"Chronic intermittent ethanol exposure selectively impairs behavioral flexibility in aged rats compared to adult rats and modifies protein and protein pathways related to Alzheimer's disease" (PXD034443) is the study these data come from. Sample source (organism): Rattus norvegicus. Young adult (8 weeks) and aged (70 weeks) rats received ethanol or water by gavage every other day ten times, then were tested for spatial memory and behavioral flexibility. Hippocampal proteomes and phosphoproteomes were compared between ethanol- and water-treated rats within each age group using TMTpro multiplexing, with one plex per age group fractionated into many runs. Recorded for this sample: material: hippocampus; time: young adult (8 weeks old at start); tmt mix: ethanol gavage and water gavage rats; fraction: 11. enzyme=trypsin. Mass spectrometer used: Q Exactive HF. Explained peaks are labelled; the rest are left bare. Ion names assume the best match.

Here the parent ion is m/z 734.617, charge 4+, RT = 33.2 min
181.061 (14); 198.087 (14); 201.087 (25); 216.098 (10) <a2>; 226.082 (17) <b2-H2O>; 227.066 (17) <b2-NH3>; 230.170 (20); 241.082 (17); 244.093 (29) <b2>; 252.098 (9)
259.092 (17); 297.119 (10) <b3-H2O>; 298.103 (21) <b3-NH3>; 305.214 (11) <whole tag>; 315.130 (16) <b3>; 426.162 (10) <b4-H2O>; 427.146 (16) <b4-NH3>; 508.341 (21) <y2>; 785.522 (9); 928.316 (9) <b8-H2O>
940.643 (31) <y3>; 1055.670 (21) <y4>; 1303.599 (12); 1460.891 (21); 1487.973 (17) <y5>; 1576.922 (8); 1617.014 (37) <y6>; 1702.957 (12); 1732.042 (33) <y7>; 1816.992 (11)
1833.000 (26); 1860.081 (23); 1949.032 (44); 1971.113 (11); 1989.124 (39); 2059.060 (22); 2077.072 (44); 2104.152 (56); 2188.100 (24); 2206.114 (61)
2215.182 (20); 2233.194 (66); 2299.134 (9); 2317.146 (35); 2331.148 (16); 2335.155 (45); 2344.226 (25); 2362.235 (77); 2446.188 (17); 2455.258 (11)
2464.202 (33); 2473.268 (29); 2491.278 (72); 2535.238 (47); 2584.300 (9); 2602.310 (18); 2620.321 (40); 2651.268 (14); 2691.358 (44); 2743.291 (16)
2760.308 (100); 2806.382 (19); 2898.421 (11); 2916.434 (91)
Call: QDAEEEEDEEDEK(+304.21)DK(+304.21)GK(+304.21), probability 0.99
Elemental formula: C103[13C]21H198N24[15N]6O50
Bond coverage: 8 of 16
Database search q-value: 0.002
From protein: Nuclear migration protein nudC (Nudc, Q63525)
Location: 143-159
Organism: Rattus norvegicus
Precursor neutral mass: 2934.439 Da